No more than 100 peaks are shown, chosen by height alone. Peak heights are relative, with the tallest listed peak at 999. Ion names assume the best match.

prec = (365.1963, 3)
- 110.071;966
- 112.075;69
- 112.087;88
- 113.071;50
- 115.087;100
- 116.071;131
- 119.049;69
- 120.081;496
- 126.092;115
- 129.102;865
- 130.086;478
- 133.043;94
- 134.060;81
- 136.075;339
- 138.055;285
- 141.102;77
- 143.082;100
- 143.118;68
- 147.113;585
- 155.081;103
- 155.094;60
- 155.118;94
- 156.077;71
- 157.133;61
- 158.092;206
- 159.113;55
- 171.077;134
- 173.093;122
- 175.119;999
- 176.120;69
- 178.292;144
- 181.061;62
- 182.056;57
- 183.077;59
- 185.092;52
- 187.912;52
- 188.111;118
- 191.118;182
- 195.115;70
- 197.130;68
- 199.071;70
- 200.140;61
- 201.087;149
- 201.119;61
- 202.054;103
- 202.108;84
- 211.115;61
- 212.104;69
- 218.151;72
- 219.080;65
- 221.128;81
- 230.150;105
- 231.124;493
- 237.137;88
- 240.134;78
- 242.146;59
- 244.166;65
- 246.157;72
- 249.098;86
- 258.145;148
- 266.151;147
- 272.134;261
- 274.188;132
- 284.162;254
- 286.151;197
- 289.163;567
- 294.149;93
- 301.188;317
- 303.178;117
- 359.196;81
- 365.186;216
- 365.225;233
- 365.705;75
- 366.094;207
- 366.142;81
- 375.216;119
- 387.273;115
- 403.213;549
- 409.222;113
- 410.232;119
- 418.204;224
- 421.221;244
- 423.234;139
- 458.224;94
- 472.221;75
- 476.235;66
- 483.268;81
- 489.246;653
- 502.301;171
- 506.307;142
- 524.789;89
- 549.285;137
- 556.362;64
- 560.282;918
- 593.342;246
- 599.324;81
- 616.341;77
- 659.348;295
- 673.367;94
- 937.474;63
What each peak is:
y1+ 175.119
y2+ 289.163
y3+ 418.204
y4+ 489.246
y5+ 560.282
y6+ 673.367
b2+ 284.162
b3+ 421.221
b3++ 211.115
b5++ 303.178
b7++ 403.213
y1-NH3+ 158.092
y2-NH3+ 272.134
y4-NH3+ 472.221
b2-H2O+ 266.151
b3-H2O++ 202.108
b6-NH3+ 659.348
p-H2O+++ 359.196
imm H 110.071
imm R-NH3 112.087
Peptide call: [Delta:H(2)C(2)]-EKHLAAENR (very likely, 85%)
Theoretical neutral mass: 1092.5676 Da
Precursor error: -0.5 ppm
Intensity explained: 38%
Bonds covered: 7 of 8
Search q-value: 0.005
From protein: Myosin-9 (Myh9, Q8VDD5)
Neutral mass: 1092.567 Da
Order taken from the database: E1-K2

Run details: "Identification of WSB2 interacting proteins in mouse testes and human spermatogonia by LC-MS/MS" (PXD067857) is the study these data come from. The study's record names Homo sapiens and Mus musculus. Conditions of this sample: material: testis lysate; treatment: anti-WSB2 pull-down. Proteins were digested with trypsin. The instrument used was Orbitrap Fusion Lumos. Fragments with a clear isotope pattern were recalculated as singly charged ions.